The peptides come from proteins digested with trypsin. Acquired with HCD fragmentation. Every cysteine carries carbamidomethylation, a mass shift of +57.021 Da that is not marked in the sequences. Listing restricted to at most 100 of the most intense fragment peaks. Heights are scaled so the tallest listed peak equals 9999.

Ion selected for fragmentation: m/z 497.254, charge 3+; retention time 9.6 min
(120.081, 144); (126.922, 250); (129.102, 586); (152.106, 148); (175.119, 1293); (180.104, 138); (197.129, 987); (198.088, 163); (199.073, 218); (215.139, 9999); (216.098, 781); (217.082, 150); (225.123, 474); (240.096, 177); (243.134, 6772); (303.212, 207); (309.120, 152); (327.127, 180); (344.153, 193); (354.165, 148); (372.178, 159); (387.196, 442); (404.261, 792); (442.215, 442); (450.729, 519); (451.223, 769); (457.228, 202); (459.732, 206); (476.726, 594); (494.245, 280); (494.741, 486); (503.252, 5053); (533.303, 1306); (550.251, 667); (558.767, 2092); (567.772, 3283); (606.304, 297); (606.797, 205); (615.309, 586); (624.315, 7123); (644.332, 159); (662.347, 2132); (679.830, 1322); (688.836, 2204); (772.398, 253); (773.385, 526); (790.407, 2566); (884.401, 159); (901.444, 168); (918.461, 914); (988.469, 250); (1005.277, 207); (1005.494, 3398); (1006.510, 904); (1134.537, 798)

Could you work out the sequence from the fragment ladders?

Charge 3+ and m/z 497.254 put the neutral mass of the precursor at 1488.740 Da.

The y series goes from the C-terminus, and its starting value is water plus a proton (19.018):
y1 175.119: +156.101 = R
y2 303.212: +128.093 = K
y3 404.261: +101.049 = T
y4 533.303: +129.042 = E
y5 662.347: +129.044 = E
y6 790.407: +128.060 = Q
y7 918.461: +128.054 = Q
y8 1005.494: +87.033 = S
y9 1134.537: +129.043 = E
Last y ion to MH+: 355.21 = a stretch of undetermined residues

Sequence with mass gaps: <gap 355.21>ESQQEETKR.

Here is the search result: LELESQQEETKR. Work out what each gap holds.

- LEL: calculated 355.211, observed 355.21
The peptide's calculated mass is 1488.742 Da.

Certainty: high, 99%
Labelled peaks: y1 (175.119) | y2 (303.212) | y3 (404.261) | y4 (533.303) | y5 (662.347) | y6 (790.407) | y7 (918.461) | y7²⁺ (459.732) | y8 (1005.494) | y8²⁺ (503.252) | y9 (1134.537) | y9²⁺ (567.772) | y10²⁺ (624.315) | y11²⁺ (688.836) | b2 (243.134) | y5-H2O (644.332) | y6-H2O (772.398) | y6-NH3 (773.385) | y6-NH3²⁺ (387.196) | y7-NH3 (901.444) | y7-H2O²⁺ (450.729) | y7-NH3²⁺ (451.223) | y8-NH3 (988.469) | y8-H2O²⁺ (494.245) | y8-NH3²⁺ (494.741) | y9-H2O²⁺ (558.767) | y10-H2O²⁺ (615.309) | y11-H2O²⁺ (679.830) | b2-H2O (225.123) | a2 (215.139) | internal SQ-H2O (198.088) | internal SQ (216.098) | internal ES (217.082) | internal SQQ (344.153) | internal ELE-H2O (354.165) | internal ELE (372.178)